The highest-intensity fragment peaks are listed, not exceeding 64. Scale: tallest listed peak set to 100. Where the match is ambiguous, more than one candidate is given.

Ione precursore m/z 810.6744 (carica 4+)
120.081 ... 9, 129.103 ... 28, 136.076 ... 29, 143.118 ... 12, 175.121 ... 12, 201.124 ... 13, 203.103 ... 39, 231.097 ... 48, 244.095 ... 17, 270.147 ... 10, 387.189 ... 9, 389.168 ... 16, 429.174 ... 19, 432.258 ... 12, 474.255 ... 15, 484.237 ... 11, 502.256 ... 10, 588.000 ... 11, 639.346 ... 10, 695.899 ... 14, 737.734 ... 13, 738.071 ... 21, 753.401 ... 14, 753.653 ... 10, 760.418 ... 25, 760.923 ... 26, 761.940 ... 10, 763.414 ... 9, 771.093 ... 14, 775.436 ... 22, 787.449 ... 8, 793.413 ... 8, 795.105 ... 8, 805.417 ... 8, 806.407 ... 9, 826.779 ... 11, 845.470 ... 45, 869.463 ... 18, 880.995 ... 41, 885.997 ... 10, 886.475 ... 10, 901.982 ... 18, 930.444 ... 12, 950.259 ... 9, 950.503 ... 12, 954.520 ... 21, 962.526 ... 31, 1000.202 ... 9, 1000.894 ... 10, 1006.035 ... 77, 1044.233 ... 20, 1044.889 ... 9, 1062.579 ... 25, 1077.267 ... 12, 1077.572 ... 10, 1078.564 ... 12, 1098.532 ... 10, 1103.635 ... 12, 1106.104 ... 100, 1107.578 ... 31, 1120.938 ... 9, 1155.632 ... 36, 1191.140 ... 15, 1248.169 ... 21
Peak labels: 1106.104: y20++, 1006.035: y18++, 231.097: b2, 845.470: y15++, 880.995: y16++, 203.103: a2, 1155.632: y21++, 962.526: y17++, 136.076: imm Y, 760.923: y13++ iso1, 1062.579: y19++, 760.418: y13++, 1248.169: y23++, 738.071: y20+++ iso1, 429.174: internal DQNA, 244.095: internal DQ, 389.168: b4, 1191.140: y22++, 474.255: a5, 695.899: y12++, 201.124: internal SI, 737.734: y20+++, 1078.564: y9, 950.503: y8, 432.258: y4, 175.121: y1, 484.237: b5-H2O, 502.256: b5, 639.346: y11++, 806.407: p-NH3++++, 387.189: internal TGID, 120.081: imm F, 805.417: y7-NH3
Rank 1: TETGIDQNAVSISYAAVELAKQQFKDLSGR
How sure: 99%
Formula: C140H227N39O49; Mass error: +6.6 ppm; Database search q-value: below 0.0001; Protein: Glutamyl-tRNA reductase (hemA, A0A1M6L6Y1); Position in protein: 154-183; Measured neutral mass: 3238.668 Da; Residues whose order the peaks leave open: T1-E2, T3-G4, D6-Q7, A16-V17, A20-K21, Q23-D26, L27-G29

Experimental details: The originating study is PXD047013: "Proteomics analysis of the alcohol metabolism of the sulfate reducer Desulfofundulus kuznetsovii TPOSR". The sample comes from Desulfofundulus sp. TPOSR. Sample conditions: strain: TPOSR (DSM 110707); genome: GCF_011393055.1; material: cells; treatment: lactate (20 mM) as electron donor; time: mid-exponential phase. enzyme=trypsin. The mass spectrometer used was Orbitrap Exploris 480, with HCD as the fragmentation method.